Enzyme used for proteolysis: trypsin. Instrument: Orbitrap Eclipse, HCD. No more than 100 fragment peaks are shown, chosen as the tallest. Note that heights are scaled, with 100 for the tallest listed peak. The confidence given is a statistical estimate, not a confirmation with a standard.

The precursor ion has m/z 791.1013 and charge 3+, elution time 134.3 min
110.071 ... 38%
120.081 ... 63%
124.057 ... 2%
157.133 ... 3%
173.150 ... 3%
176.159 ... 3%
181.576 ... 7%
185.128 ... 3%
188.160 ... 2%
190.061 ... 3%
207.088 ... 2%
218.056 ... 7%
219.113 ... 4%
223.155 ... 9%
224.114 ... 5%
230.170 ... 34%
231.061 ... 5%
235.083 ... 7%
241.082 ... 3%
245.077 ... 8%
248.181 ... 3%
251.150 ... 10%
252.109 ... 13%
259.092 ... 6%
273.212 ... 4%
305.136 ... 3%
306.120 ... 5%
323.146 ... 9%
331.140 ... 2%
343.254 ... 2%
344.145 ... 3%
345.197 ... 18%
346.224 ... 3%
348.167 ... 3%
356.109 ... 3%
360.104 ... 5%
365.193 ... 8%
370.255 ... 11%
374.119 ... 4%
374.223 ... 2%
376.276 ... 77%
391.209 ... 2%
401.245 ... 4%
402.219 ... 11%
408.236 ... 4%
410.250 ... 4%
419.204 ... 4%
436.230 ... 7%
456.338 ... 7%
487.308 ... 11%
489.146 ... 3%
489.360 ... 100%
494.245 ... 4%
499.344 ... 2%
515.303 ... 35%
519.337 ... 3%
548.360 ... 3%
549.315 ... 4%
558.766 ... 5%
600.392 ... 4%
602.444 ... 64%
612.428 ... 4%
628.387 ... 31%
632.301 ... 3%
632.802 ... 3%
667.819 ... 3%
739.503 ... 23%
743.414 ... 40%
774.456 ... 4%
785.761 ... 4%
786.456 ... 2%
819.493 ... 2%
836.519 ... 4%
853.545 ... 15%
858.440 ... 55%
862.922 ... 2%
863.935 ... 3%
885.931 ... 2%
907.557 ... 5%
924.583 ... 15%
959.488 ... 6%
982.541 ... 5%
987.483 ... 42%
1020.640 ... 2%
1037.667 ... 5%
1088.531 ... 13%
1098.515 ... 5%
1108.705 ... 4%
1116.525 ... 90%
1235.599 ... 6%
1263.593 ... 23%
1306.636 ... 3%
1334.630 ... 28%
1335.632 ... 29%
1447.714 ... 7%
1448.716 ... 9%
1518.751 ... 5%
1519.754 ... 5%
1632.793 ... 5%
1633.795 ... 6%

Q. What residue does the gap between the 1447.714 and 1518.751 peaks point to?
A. Measured gap 71.037 versus residue mass 71.037: a match to alanine (A).

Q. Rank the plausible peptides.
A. {"(tmt)-DGLLDDEEFALANHLIK(tmt)": "99%"}

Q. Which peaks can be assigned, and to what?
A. 376.276 is y1 | 489.360 is y2 | 602.444 is y3 | 739.503 is y4 | 370.255 is y4++ | 853.545 is y5 | 924.583 is y6 | 1037.667 is y7 | 519.337 is y7++ | 1108.705 is y8 | 345.197 is b1 | 402.219 is b2 | 515.303 is b3 | 628.387 is b4 | 743.414 is b5 | 858.440 is b6 | 987.483 is b7 | 1116.525 is b8 | 1263.593 is b9 | 1334.630 is b10 | 1447.714 is b11 | 1518.751 is b12 | 1632.793 is b13 | 836.519 is y5-NH3 | 907.557 is y6-NH3 | 1020.640 is y7-NH3 | 1098.515 is b8-H2O | 374.223 is a2 | 487.308 is a3 | 600.392 is a4 | 959.488 is a7 | 1088.531 is a8 | 1235.599 is a9 | 1306.636 is a10 | 157.133 is int. AL-CO | 185.128 is int. AL | 219.113 is int. FA | 223.155 is int. HL-CO | 224.114 is int. NH-CO | 231.061 is int. DD | 241.082 is int. EE-H2O | 245.077 is int. DE | 251.150 is int. HL | 252.109 is int. NH | 259.092 is int. EE | 323.146 is int. ANH | 344.145 is int. LDD | 356.109 is int. DEE-H2O | 360.104 is int. DDE | 365.193 is int. NHL | 374.119 is int. DEE | 436.230 is int. LANH | 489.146 is int. DDEE | 110.071 is H immonium | 120.081 is F immonium | 230.170 is tag ion | 1335.632 is b10 iso1 | 1448.716 is b11 iso1 | 1519.754 is b12 iso1 | 1633.795 is b13 iso1

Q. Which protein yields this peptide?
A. EH domain-containing protein 1 (Ehd1, Q9WVK4), residues 493 to 509.

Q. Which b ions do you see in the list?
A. b1, b2, b3, b4, b5, b6, b7, b8, b9, b10, b11, b12 and b13.

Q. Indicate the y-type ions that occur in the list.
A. y1, y2, y3, y4, y5, y6, y7 and y8.